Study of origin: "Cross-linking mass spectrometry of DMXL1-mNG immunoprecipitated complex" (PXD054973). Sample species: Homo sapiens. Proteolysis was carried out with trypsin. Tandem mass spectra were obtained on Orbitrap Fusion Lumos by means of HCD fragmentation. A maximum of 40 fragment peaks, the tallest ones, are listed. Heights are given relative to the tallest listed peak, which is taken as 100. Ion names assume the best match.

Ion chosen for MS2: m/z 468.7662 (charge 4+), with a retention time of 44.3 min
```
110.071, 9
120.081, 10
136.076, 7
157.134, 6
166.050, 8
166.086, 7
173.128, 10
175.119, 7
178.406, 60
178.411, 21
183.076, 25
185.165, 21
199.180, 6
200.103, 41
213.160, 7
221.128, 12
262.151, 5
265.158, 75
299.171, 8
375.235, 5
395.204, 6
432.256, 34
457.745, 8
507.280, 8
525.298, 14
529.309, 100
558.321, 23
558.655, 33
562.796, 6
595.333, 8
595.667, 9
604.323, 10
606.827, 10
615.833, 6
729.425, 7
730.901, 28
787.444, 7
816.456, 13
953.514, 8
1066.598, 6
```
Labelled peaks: [(175.119, "y1"), (262.151, "y2"), (375.235, "y3"), (432.256, "y4"), (529.309, "y5"), (265.158, "y5^2"), (729.425, "y7"), (816.456, "y8"), (953.514, "y9"), (1066.598, "y10"), (730.901, "y14^2"), (787.444, "y15^2"), (525.298, "y15^3"), (558.321, "y16^3"), (200.103, "b2"), (299.171, "b3"), (615.833, "b12^2"), (183.076, "b2-17"), (606.827, "b12-18^2"), (185.165, "int(VL-28)"), (213.160, "int(VL)"), (395.204, "int(LSGH)"), (110.071, "H immonium"), (558.655, "y16^3 M+1")]
Sequence: AQVLSGHLLHSSLPGLSR (99%)
Modified residues: none
Chemical formula: C82H138N26O24
Monoisotopic mass: 1871.0377 Da
Error: -1.1 ppm
Matched intensity: 72%
Protein match: DmX-like protein 1 (DMXL1, Q9Y485)
Protein positions: 1486-1503
Protein's organism: Homo sapiens
Termini: one end was not made by the enzyme